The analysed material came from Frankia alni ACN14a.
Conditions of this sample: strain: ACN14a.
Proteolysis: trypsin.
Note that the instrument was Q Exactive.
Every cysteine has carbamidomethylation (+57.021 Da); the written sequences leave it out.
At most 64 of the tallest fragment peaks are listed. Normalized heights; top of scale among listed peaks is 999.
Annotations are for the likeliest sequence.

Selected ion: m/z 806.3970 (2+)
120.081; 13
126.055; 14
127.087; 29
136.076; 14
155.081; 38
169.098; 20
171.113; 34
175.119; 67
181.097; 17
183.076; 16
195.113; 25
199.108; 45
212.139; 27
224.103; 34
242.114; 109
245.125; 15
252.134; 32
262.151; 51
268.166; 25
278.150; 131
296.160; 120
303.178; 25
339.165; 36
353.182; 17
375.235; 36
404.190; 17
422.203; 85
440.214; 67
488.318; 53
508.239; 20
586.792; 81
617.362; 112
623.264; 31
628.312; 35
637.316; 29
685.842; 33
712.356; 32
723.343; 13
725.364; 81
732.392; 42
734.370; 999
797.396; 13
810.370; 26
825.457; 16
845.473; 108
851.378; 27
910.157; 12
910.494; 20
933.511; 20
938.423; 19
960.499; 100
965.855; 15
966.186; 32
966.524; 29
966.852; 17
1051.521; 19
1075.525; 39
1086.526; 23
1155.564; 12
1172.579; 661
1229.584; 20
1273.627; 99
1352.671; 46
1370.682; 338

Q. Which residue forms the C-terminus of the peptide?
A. That is arginine (R).

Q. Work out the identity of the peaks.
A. y1 +R at 175.12 | y2 +S at 262.15 | y3 +L at 375.24 | y4 +L at 488.32 | y5 +E at 617.36 | y6 +D at 732.39 | y7 +L at 845.47 | y8 +D at 960.50 | y9 +D at 1075.53 | y10 +P at 1172.58 | y10++ at 586.79 | y11 +T at 1273.63 | y11++ at 637.32 | y12 +P at 1370.68 | y12++ at 685.84 | y13++ +P at 734.37 | b3 +SGP at 242.11 | b4 +P at 339.17 | b5 +T at 440.21 | y2-NH3 at 245.13 | y11-H2O++ at 628.31 | y12-H2O at 1352.67 | y13-H2O++ at 725.36 | b3-H2O at 224.10 | b5-H2O at 422.20 | p-H2O++ at 797.40 | GP-CO internal at 127.09 | GP internal at 155.08 | PT-CO internal at 171.11 | PT-H2O internal at 181.10 | PP internal at 195.11 | PT internal at 199.11 | GPP internal at 252.13 | PPT-H2O internal at 278.15 | PPT internal at 296.16 | GPPT internal at 353.18 | PPTPD internal at 508.24 | PPTPDD internal at 623.26

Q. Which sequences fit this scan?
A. SGPPTPDDLDELLSR
Posterior probability: 99%
Next best: nothing close
Probable co-eluting peptide: TGPVFGEGVAGNPALIQSSFADGAR (3+), giving y3 at 303.18 | y7 at 723.34 | y8 at 810.37 | y10 at 1051.52 | b12 at 1086.53